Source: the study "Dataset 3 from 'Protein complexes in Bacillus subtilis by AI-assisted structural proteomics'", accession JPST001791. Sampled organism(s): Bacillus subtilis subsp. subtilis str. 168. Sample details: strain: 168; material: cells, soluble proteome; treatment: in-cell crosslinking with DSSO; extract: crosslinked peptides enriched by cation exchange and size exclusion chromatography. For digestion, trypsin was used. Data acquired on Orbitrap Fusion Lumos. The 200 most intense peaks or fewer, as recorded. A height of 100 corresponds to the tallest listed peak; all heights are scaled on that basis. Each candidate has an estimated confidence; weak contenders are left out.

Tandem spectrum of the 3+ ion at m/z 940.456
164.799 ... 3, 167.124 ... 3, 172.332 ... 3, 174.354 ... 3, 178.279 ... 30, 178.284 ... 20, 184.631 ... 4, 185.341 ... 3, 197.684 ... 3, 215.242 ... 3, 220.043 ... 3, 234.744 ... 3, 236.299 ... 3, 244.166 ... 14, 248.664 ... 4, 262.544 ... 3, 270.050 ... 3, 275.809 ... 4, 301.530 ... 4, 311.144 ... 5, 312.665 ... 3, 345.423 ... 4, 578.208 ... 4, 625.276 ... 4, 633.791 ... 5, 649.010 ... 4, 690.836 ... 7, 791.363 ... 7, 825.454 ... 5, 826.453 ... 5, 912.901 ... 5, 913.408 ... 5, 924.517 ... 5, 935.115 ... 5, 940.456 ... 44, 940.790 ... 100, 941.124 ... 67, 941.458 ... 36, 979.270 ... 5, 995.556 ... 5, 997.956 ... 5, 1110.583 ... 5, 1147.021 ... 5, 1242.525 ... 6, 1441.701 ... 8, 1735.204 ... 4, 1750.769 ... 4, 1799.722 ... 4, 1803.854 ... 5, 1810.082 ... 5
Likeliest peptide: [Gln->pyro-Glu]-QEFKEQHNLEISDQDAVAYALYPK (90%)
Bond coverage: 7 of 23
Source protein: Pyruvate carboxylase (pyc, Q9KWU4)
Protein positions: 960-983
Protein's organism: Bacillus subtilis
Observed mass: 2818.346 Da
Residues whose order the peaks leave open: Q1-E10, I11-D13, A18-Y22, P23-K24
Peak assignments:
p^3+ isotope 940.790
p^3+ 2nd isotope 941.124
p^3+ 940.456
p^3+ 3rd isotope 941.458
y2 244.166
b13^2+ 791.363
b15^2+ isotope 913.408
y10 1110.583
b17^2+ 997.956
b10^2+ 633.791
y8 924.517
y7 825.454
b15^2+ 912.901
y9 995.556
y7 isotope 826.453
b10-NH3^2+ 625.276